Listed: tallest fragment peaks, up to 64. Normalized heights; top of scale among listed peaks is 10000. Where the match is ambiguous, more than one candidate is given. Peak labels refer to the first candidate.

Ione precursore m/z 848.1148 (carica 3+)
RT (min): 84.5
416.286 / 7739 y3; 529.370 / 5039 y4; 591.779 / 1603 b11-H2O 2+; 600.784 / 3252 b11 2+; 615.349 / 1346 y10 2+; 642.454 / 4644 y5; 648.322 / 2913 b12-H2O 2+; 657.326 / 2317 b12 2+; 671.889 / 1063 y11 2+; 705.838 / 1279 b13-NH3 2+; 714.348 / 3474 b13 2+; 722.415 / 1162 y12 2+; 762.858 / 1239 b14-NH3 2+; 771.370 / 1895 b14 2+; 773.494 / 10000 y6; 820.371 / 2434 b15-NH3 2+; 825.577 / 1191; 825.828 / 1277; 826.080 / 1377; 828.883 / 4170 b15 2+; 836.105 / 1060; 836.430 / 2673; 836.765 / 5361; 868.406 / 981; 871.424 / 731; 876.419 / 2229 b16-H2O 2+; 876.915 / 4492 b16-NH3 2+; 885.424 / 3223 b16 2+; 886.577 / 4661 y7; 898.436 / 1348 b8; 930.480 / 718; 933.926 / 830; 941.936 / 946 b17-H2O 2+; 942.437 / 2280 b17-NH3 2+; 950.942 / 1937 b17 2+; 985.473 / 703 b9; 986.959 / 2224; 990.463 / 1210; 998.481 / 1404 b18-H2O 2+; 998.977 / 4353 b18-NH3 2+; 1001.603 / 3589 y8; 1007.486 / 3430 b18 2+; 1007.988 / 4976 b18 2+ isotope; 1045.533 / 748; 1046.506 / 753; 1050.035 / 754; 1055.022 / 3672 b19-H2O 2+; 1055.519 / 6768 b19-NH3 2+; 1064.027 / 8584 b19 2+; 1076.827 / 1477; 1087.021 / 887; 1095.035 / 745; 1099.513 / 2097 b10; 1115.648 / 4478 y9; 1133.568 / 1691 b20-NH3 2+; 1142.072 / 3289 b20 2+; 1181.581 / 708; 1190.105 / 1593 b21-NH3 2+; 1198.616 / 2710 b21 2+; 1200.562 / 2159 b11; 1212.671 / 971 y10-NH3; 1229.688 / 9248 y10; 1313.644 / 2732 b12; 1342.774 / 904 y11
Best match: SIVHPSYNSNTLNNDIMLIK(fo)LK - probable, 90%
Modified residues: formylation on K20 | Elemental formula: C112H184N30O35S | Calculated monoisotopic mass: 2541.3261 Da | Explained intensity: 85% | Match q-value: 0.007 | Protein's organism: Bos taurus | Order not fixed by the main ion series: S1-N8

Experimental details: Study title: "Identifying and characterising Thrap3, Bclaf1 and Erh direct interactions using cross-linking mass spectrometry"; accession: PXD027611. Sample origin: Mus musculus. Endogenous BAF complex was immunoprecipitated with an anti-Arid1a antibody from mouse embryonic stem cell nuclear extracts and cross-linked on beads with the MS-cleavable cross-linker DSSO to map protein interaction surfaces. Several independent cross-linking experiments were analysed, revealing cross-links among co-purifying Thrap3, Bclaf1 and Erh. Sample details: strain: mouse embryonic stem cells; material: nuclear extract; treatment: DSSO cross-linking; extract: anti-ARID1A immunoprecipitation, high-pH reversed-phase fractionated. Enzymatic digestion was performed using trypsin. Spectra from Orbitrap Fusion Lumos, fragmentation method CID.